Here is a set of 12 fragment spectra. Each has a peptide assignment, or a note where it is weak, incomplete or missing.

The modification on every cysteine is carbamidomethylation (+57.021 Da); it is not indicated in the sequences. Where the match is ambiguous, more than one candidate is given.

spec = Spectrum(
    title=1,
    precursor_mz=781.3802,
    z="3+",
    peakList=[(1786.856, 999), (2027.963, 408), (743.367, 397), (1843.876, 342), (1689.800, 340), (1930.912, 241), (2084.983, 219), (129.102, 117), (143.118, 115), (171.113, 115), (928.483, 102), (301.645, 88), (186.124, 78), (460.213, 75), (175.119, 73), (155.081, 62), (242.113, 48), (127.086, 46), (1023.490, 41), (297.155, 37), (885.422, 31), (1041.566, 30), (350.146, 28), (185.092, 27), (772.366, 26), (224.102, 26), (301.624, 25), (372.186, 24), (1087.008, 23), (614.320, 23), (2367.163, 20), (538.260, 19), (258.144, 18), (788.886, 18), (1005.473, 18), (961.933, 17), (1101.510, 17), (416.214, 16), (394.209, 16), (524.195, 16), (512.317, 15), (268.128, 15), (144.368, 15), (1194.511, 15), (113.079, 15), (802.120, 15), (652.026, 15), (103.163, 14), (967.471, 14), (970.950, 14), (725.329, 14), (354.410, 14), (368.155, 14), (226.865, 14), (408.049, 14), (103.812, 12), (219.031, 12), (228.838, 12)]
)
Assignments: y1+ +R at 175.119; y4+ +P[+15.9949]GD at 460.213; y7+ +P[+15.9949]GL at 743.367; y7++ at 372.186; y9+ +GK at 928.483; y10+ +I at 1041.566; y12++ +GE at 614.320; y15++ +GYE at 788.886; y16+ +P[+15.9949] at 1689.800; y17+ +P at 1786.856; y18+ +G at 1843.876; y19+ +S at 1930.912; y20+ +P at 2027.963; y21+ +G at 2084.983; b2+ +GL at 171.113; b3+ +S at 258.144; b19++ at 885.422; y20-H2O++ at 1005.473; b4-H2O+ at 297.155; b5-H2O+ at 394.209; b7-H2O+ at 538.260; a2+ at 143.118; internal-GP-CO at 127.086; internal-GP at 155.081; internal-PS at 185.092; internal-GK at 186.124; internal-SGP-H2O at 224.102; internal-SGP at 242.113; internal-GPP[+15.9949] at 268.128
First choice: GLSGPSGPP[+15.9949]GYEGEIGKP[+15.9949]GLP[+15.9949]GDR [0.75]

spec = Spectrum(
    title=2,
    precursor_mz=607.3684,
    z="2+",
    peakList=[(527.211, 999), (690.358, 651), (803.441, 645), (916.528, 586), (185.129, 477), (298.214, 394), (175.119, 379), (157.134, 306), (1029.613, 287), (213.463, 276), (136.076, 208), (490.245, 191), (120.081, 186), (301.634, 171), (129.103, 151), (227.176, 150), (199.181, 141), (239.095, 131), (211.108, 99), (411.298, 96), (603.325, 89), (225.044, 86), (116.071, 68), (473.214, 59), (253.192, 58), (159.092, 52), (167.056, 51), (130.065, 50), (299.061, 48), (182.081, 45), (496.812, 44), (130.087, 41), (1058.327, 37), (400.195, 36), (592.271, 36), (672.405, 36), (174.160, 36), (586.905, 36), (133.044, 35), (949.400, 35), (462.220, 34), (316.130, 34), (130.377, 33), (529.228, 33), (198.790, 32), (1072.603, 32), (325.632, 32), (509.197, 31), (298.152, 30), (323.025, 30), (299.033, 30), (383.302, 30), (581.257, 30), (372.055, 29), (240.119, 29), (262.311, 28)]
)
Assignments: y1+ +R at 175.119; y3+ +PW[+31.9898] at 490.245; y4+ +L at 603.325; y5+ +S at 690.358; y6+ +I at 803.441; y7+ +L at 916.528; y8+ +I at 1029.613; b2+ +AI at 185.129; b3+ +I at 298.214; b4+ +L at 411.298; y3-NH3+ at 473.214; a2+ at 157.134; a4+ at 383.302; internal-II-CO at 199.181; internal-II at 227.176; internal-PW[+31.9898] at 316.130; Imm-W at 159.092
First choice: AIILISLPW[+31.9898]R [0.90]

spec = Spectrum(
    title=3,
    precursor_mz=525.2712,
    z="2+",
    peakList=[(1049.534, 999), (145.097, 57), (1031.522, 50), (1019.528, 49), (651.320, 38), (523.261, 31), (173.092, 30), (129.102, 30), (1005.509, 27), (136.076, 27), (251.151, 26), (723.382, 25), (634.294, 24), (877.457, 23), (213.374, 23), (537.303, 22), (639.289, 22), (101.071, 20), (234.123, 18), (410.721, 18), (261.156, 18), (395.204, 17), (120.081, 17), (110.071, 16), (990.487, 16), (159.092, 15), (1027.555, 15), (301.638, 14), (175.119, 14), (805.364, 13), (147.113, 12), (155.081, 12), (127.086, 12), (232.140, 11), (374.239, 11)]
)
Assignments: y1+ +K at 147.113; y2+ +N at 261.156; y3+ +I at 374.239; y4+ +Y at 537.303; y5+ +W at 723.382; y6++ +P at 410.721; y7+ +G at 877.457; b2+ +TA at 173.092; y1-H2O+ at 129.102; b2-H2O+ at 155.081; a2+ at 145.097; prec+ at 1049.534; Imm-Y at 136.076; Imm-W at 159.092
First choice: TAGPWYINK [0.90]

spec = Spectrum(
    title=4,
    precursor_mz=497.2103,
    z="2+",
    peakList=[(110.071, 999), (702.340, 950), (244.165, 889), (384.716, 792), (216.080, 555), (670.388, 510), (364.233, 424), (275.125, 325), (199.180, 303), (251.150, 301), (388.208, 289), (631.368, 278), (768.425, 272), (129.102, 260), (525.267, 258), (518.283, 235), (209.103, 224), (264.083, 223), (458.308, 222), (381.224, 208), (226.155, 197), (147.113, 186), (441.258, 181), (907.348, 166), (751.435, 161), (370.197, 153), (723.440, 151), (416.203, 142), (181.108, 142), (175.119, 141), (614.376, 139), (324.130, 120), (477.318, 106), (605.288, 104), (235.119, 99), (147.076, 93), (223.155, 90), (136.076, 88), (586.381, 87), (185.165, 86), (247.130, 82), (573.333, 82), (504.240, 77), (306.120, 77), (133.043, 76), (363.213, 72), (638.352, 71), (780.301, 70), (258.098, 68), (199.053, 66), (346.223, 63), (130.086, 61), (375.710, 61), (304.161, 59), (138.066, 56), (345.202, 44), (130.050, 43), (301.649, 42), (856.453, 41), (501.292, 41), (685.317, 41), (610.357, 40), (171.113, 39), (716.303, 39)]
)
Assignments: y1+ +R at 175.119; y2+ +E at 304.161; y4+ +AE at 504.240; y5+ +T at 605.288; y6+ +P at 702.340; y6-NH3+ at 685.317; a1+ at 133.043; a2+ at 264.083
First choice: CMPTAEER [0.85]

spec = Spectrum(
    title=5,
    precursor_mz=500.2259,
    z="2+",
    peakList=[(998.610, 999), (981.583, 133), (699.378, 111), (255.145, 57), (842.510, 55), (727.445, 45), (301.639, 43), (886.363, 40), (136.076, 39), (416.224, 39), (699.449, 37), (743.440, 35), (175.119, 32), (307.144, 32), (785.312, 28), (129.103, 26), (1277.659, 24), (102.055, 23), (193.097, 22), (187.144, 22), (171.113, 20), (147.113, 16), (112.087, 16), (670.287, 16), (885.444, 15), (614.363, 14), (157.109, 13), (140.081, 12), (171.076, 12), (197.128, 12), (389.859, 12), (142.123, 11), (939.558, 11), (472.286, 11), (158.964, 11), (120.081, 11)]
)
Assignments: y1+ +K at 147.113; y2+ +C at 307.144; y5+ +DTF at 670.287; y6+ +D at 785.312; y7+ +T at 886.363; y1-H2O+ at 129.103; b2-H2O+ at 197.128; a2+ at 187.144; Imm-F at 120.081
First choice: ITDDTFCK [0.90]

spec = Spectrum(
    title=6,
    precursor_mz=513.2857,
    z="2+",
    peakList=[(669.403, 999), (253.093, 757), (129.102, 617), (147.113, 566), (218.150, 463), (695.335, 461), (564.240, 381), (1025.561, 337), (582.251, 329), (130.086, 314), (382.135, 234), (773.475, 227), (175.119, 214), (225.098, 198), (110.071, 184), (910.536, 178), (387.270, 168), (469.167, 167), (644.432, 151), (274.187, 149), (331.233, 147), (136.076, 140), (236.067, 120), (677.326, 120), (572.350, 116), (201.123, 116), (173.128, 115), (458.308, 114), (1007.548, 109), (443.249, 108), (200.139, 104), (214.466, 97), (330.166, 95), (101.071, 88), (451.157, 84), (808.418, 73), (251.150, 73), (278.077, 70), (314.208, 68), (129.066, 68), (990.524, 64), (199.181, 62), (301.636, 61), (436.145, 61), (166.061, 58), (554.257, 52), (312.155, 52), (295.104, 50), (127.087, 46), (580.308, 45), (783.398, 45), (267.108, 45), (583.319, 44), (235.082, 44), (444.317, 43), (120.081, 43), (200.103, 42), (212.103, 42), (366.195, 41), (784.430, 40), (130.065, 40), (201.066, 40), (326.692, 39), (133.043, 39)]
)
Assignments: y1+ +K at 147.113; y2+ +A at 218.150; y3+ +I at 331.233; y4+ +I at 444.317; y6+ +SI at 644.432; y7+ +E at 773.475; y8+ +H at 910.536; b2+ +DH at 253.093; b3+ +E at 382.135; b4+ +S at 469.167; b5+ +I at 582.251; b6+ +I at 695.335; b7+ +I at 808.418; y1-H2O+ at 129.102; y1-NH3+ at 130.086; y2-H2O+ at 200.139; y2-NH3+ at 201.123; y3-NH3+ at 314.208; b2-H2O+ at 235.082; b4-H2O+ at 451.157; b5-H2O+ at 564.240; b6-H2O+ at 677.326; a2+ at 225.098; a5+ at 554.257; prec+ at 1025.561; internal-HE at 267.108; internal-ESI-H2O at 312.155; internal-ESI at 330.166; internal-ESII at 443.249; Imm-H at 110.071
First choice: DHESIIIAK [0.98]

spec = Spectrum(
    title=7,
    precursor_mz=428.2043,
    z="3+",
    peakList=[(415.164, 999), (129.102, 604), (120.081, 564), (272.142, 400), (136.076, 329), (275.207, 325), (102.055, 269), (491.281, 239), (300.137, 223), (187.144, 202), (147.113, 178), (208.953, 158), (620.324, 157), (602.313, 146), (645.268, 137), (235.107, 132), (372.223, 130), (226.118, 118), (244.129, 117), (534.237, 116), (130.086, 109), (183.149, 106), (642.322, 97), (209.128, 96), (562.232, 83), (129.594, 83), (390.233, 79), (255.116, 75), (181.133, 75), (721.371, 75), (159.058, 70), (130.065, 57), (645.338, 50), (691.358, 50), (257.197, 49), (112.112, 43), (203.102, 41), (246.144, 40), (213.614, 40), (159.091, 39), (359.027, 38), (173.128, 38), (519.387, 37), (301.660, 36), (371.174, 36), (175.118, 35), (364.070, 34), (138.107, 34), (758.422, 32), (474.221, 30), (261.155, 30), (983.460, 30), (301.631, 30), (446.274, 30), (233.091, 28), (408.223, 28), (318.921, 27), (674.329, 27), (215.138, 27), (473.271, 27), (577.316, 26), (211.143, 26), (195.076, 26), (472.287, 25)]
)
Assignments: y1+ +K at 147.113; y2+ +K at 275.207; y2++ at 138.107; y3+ +D at 390.233; y4+ +T at 491.281; y4++ at 246.144; y5+ +E at 620.324; y6+ +T at 721.371; y8+ +DF at 983.460; b2+ +[+26.0157]-CL at 300.137; b3+ +D at 415.164; b4+ +F at 562.232; y1-H2O+ at 129.102; y1-NH3+ at 130.086; y2-H2O+ at 257.197; y2-NH3++ at 129.594; y3-H2O+ at 372.223; y4-H2O+ at 473.271; y5-H2O+ at 602.313; y5-H2O++ at 301.660; b5-H2O+ at 645.268; a1+ at 159.058; a2+ at 272.142; a4+ at 534.237; internal-DK at 244.129; internal-ETDK at 474.221; Imm-E at 102.055; Imm-F at 120.081
First choice: [+26.0157]-CLDFTETDKK [0.90]

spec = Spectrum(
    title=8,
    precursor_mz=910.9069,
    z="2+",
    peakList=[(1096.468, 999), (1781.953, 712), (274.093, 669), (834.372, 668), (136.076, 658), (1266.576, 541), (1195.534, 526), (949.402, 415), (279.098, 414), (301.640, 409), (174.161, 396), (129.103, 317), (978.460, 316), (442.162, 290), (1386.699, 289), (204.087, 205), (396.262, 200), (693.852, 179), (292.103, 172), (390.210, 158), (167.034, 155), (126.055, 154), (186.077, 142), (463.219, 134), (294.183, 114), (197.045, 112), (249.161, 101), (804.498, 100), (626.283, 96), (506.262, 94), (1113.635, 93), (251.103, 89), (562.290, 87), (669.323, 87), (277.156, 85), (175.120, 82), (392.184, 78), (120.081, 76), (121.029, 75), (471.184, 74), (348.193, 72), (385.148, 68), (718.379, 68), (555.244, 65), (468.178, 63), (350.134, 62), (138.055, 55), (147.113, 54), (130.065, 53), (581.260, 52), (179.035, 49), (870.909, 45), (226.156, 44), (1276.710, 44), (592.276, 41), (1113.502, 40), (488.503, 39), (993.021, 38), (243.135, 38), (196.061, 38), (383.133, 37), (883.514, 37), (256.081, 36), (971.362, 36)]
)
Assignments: y1+ +R at 175.120; y3+ +NT at 390.210; y5+ +SD at 592.276; y8+ +GGQ at 834.372; y9+ +N[+0.9840] at 949.402; y10+ +F at 1096.468; y11+ +V at 1195.534; y12+ +A at 1266.576; b2+ +YD at 279.098; b3+ +Y at 442.162; b4+ +L at 555.244; b5+ +A at 626.283; a2+ at 251.103; internal-YL-CO at 249.161; internal-YL at 277.156; internal-YLA at 348.193; internal-DYL at 392.184; internal-DYLA at 463.219; Imm-F at 120.081; Imm-Y at 136.076
First choice: YDYLAVFN[+0.9840]GGQSDNTR [0.99]

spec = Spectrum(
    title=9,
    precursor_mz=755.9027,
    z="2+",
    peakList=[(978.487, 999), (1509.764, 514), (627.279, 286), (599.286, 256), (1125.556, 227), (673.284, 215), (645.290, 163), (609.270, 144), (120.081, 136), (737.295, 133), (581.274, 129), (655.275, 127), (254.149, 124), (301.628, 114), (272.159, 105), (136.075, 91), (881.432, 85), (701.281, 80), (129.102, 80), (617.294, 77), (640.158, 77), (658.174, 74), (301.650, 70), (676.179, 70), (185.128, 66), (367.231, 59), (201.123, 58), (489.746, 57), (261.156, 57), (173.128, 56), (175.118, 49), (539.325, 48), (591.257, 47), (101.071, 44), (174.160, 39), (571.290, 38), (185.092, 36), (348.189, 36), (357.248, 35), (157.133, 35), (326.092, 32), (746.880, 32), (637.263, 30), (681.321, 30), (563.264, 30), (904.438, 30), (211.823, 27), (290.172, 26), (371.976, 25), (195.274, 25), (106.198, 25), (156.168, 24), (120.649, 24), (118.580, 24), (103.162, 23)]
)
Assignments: y1+ +R at 175.118; y5+ at 681.321; y7+ +SL at 881.432; y8+ +P at 978.487; y8++ at 489.746; y9+ +F at 1125.556; b2+ +LA at 185.128; b3+ +S at 272.159; b3-H2O+ at 254.149; b4-H2O+ at 367.231; a2+ at 157.133; prec-NH3++ at 746.880; internal-SLF at 348.189; Imm-F at 120.081
First choice: LASLFPSLFTEER isolated at M+1 [0.99]

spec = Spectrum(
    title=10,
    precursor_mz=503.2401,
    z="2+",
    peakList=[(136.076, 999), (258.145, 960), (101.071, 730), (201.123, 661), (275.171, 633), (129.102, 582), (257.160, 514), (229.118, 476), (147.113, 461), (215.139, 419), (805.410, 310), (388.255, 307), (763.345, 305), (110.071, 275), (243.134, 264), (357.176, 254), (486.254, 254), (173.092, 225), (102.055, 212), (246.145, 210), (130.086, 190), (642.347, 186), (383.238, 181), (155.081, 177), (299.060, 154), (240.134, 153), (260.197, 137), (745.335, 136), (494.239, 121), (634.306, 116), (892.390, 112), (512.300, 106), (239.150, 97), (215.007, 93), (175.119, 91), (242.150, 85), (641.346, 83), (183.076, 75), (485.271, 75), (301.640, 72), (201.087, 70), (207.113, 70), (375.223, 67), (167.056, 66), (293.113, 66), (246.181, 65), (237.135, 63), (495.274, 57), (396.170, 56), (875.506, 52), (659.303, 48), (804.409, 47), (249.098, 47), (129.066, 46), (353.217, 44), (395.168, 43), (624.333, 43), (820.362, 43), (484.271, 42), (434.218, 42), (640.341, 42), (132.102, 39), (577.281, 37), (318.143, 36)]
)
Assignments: y1+ +L at 132.102; y2+ +K at 260.197; y3+ +D at 375.223; y5+ +SD at 577.281; y6+ +G at 634.306; y7+ +E at 763.345; y8+ +E at 892.390; b2+ +LE at 243.134; y7-H2O+ at 745.335; a2+ at 215.139; prec-H2O++ at 494.239; Imm-E at 102.055
First choice: LEEGSDDKL [0.90]

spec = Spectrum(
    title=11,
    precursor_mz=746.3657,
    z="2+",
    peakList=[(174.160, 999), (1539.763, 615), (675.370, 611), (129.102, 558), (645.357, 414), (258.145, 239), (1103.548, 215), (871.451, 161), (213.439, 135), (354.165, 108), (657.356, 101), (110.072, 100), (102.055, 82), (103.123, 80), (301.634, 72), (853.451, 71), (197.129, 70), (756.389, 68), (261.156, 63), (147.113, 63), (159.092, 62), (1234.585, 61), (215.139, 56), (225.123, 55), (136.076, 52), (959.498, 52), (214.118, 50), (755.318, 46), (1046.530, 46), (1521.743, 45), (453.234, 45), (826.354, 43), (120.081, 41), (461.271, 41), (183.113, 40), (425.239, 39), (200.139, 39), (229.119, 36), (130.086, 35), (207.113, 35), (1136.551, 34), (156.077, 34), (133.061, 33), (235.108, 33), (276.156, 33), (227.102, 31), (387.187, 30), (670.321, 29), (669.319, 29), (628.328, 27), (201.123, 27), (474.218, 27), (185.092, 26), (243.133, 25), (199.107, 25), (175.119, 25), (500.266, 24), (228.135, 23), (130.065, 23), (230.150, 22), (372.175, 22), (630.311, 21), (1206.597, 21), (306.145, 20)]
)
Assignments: y1+ +K at 147.113; y2+ +N at 261.156; y4+ +SL at 461.271; y6+ +PS at 645.357; y8+ +WQ at 959.498; y9+ +S at 1046.530; y10+ +G at 1103.548; y11+ +M at 1234.585; b3+ +SGI at 258.145; y1-H2O+ at 129.102; y1-NH3+ at 130.086; y6-NH3+ at 628.328; y7-NH3+ at 756.389; a3+ at 230.150; Imm-W at 159.092
First choice: SGIMGSWQPSSLNK [0.99]

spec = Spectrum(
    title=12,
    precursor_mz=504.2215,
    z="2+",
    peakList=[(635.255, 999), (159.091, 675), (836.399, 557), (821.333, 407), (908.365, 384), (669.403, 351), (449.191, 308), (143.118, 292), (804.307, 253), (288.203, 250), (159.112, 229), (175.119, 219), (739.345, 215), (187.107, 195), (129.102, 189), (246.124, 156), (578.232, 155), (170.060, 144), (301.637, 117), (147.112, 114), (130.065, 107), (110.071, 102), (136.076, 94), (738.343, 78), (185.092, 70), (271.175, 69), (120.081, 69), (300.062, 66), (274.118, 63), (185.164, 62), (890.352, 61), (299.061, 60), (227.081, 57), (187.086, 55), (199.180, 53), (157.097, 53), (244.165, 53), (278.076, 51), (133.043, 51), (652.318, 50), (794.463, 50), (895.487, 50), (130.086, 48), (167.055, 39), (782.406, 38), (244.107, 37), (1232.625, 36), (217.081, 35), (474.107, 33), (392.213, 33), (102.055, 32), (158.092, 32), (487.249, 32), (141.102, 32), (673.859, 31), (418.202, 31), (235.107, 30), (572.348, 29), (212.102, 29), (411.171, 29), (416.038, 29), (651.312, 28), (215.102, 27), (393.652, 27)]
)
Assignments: y1+ +R at 175.119; y4+ +GCG at 449.191; y5+ +E at 578.232; y6+ +G at 635.255; y7+ +W at 821.333; y7++ at 411.171; y8+ +S at 908.365; b2+ +VS at 187.107; y1-NH3+ at 158.092; y7-NH3+ at 804.307; y8-H2O+ at 890.352; a2+ at 159.112; internal-WG at 244.107; internal-SW-CO at 246.124; internal-SW at 274.118; Imm-E at 102.055; Imm-C(cam) at 133.043; Imm-W at 159.091
First choice: VSWGEGCGR [0.99]

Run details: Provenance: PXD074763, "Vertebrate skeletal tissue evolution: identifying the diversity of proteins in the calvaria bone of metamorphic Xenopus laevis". The sample under study is from Xenopus laevis. Stage NF60 calvaria cleaned with collagenase/trypsin and dried, chondroitinase-treated, then extracted sequentially with 4 M guanidine (E1) and 0.5 M EDTA (E2). SP3 cleanup and trypsin digestion, reversed-phase nanoLC on UltiMate 3000 with Q Exactive HF-X, HCD. The proteins underwent trypsin digestion. MS instrument: Q Exactive HF-X. Fragments with a clear isotope pattern were recalculated as singly charged ions.